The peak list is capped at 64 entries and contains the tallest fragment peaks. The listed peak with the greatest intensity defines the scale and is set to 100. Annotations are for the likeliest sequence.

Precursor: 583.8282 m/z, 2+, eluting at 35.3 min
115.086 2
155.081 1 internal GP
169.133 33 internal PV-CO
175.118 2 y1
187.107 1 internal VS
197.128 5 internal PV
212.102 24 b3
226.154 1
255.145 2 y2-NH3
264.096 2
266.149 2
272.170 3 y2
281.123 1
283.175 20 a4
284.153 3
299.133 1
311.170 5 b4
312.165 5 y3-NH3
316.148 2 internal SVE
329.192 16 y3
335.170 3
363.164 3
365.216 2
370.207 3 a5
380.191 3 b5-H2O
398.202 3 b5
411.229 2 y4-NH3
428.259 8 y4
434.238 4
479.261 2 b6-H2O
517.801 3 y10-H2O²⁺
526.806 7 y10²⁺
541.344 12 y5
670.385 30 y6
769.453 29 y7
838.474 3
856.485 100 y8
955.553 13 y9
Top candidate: GGPVSVELVGPR (confident, 99%)
PTMs: none | Calculated monoisotopic mass: 1165.6455 Da | Precursor error: -3.1 ppm | Backbone bonds with an ion: 10 of 11 | Organism: Homo sapiens | Observed mass: 1165.642 Da | Order not fixed by the main ion series: none

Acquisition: Source species: Homo sapiens. Dissociation method: HCD.